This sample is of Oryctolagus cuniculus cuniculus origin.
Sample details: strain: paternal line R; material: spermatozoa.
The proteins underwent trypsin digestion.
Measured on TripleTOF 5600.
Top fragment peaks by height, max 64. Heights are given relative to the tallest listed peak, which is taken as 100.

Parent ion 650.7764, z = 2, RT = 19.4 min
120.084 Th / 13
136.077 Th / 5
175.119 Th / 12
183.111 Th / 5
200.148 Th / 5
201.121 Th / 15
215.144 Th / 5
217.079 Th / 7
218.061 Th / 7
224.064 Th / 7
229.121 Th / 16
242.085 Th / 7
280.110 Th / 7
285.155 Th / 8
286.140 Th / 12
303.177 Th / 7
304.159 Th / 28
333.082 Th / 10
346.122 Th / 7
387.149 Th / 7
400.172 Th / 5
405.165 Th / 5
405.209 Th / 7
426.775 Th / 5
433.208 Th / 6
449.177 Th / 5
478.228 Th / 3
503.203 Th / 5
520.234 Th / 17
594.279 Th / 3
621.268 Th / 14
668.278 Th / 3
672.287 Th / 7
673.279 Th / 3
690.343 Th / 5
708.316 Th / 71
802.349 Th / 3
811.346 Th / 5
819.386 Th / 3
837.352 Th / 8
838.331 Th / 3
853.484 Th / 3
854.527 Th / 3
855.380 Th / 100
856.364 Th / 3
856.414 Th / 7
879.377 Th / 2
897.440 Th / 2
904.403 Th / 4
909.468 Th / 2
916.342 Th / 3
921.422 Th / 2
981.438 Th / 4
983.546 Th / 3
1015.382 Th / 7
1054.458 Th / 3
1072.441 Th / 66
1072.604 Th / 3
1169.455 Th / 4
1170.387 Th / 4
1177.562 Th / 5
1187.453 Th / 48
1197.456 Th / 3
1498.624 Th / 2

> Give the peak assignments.
175.119 = y1, 304.159 = y2, 433.208 = y3, 520.234 = y4, 708.316 = y6, 855.380 = y7, 1072.441 = y9, 1187.453 = y10, 229.121 = b2, 286.140 = b3, 503.203 = y4-NH3, 1169.455 = y10-H2O, 201.121 = a2, 217.079 = internal-SE, 218.061 = internal-GC(cam), 346.122 = internal-SEE, 120.084 = immonium F

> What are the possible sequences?
LDGC(cam)FSTSEER (secure)

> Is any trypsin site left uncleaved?
There are none.

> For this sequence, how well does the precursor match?
Theoretical m/z 650.7773; mass error -1.4 ppm.

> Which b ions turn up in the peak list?
b2 and b3.